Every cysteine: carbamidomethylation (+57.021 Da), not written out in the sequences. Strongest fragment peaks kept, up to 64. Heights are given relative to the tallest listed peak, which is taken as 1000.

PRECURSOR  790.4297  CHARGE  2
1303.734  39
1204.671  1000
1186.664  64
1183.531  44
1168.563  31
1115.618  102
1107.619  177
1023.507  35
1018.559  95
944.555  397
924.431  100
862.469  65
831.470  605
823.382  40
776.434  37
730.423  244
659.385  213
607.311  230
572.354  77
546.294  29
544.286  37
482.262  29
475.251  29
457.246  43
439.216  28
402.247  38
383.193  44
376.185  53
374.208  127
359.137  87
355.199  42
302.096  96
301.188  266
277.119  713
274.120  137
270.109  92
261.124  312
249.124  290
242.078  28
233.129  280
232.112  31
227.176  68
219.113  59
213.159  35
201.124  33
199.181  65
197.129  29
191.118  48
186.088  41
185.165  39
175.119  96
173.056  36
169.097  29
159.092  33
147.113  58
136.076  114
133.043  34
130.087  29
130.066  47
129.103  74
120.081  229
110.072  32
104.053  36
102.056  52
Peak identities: y1 +R 175.12, y3 +QV 402.25, y5 +GI 572.35, y6 +S 659.39, y7 +A 730.42, y8 +T 831.47, y9 +L 944.56, y10 +Y 1107.62, y11 +P 1204.67, y12 +V 1303.73, b2 +FE 277.12, b3 +V 376.19, y11-H2O 1186.66, a2 249.12, internal-VP 197.13, internal-PY-CO 233.13, internal-PY 261.12, internal-PYL 374.21, internal-PYLTA 546.29, Imm-E 102.06, Imm-F 120.08, Imm-Y 136.08
Possible peptides:
1. FEVPYLTASGIQVR: very strong
Share of listed intensity explained: 67%
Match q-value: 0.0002
Protein: Mu-adaptin 1, putative (Tb07.13M20.120, Q57YC8)
Organism: Trypanosoma brucei
Measured neutral mass: 1578.845 Da
Order taken from the database: F1-E2, G10-I11, Q12-V13

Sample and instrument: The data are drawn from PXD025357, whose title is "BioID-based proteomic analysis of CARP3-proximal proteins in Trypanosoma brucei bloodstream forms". The material is from Trypanosoma brucei. Recorded for this sample: material: cells; time: bloodstream form. Protease: trypsin. The spectra were recorded on Q Exactive. The software merged each recognised isotope cluster into one peak at charge 1.